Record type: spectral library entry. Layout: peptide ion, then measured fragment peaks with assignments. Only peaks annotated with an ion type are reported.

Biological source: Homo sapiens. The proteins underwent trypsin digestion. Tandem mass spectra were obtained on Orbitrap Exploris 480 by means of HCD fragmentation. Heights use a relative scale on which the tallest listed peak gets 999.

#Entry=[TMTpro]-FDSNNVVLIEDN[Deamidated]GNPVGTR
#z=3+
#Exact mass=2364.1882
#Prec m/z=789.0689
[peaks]
120.081   304 (imm. F);
158.093   271 (y1-17);
175.119   588 (y1);
305.215   646 (tag ion);
452.283   252 (b1);
512.284   110 (y5-17);
529.310   158 (y5);
539.315   999 (a2);
567.309   251 (b2);
654.342   142 (b3);
700.374   647 (y7);
768.385   467 (b4);
815.400   238 (y8);
854.431   128 (a5);
882.421   695 (b5);
930.425   220 (y9);
981.495   260 (b6);
1059.464   188 (y10);
1080.562   120 (b7);
1172.551   116 (y11);
1285.641   105 (y12)
Estimated confidence: near certain, 99%

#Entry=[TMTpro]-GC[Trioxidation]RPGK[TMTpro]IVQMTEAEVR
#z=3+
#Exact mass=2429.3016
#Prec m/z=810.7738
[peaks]
112.087   165 (imm. R-17);
157.109   84 (y1-18);
158.093   102 (y1-17);
175.119   999 (y1);
257.161   115 (y2-17);
274.187   898 (y2);
305.214   280 (tag ion);
308.101   49 (internal-C[Trioxidation]R);
362.236   297 (b1);
474.267   344 (y4);
587.381   52 (internal-PGK[TMTpro]);
603.309   97 (y5);
628.356   79 (b6^2);
652.303   133 (b3-17);
669.331   256 (b3);
684.902   68 (b7^2);
700.467   64 (internal-PGK[TMTpro]I);
704.357   145 (y6);
835.397   173 (y7);
881.494   318 (y13^2);
946.423   59 (y8-17);
951.032   123 (y14-17^2);
959.546   255 (y14^2);
963.456   269 (y8);
1062.524   328 (y9);
1175.608   187 (y10);
1761.986   136 (y13)
Estimated confidence: very likely, 90%